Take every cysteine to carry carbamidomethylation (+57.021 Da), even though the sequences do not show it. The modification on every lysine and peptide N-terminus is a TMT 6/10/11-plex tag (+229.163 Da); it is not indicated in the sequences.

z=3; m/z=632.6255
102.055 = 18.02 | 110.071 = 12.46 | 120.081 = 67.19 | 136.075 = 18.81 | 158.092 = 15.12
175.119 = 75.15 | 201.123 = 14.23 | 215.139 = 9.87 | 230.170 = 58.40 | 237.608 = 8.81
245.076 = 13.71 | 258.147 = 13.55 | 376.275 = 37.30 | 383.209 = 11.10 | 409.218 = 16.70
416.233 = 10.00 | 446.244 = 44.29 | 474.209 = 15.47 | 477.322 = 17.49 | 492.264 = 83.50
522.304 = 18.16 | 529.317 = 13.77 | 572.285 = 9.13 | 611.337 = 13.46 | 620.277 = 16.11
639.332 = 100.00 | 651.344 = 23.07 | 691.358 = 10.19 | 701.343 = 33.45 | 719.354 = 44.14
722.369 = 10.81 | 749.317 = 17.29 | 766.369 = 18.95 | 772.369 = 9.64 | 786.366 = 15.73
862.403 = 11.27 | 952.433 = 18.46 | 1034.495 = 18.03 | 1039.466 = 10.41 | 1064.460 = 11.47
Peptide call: FDFM(ox)ASGEDELSFR
Conf.: 99%
Formula: C81[13C]4H123N18[15N]O28S; Calculated mass: 1894.8610 Da; Precursor mass error: -3.3 ppm; Share of listed intensity explained: 60%; Bond coverage: 10 of 13; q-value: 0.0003; Measured neutral mass: 1894.855 Da; Order not shown by the fragments: F1-D2, G7-E8, S12-F13
Peak assignments:
* 102.055 = imm(E)
* 120.081 = imm(F)
* 158.092 = y1-NH3
* 175.119 = y1
* 201.123 = int LS
* 230.170 = intact tag
* 245.076 = int ED
* 409.218 = y3
* 492.264 = b2
* 522.304 = y4
* 611.337 = a3
* 639.332 = b3
* 651.344 = y5
* 722.369 = b4-CH4SO
* 766.369 = y6
* 786.366 = b4
* 952.433 = y8
* 1039.466 = y9

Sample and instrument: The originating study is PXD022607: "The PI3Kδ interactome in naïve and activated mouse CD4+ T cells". Sample: Mus musculus. The protease used was trypsin. Acquired on Q Exactive Plus with HCD.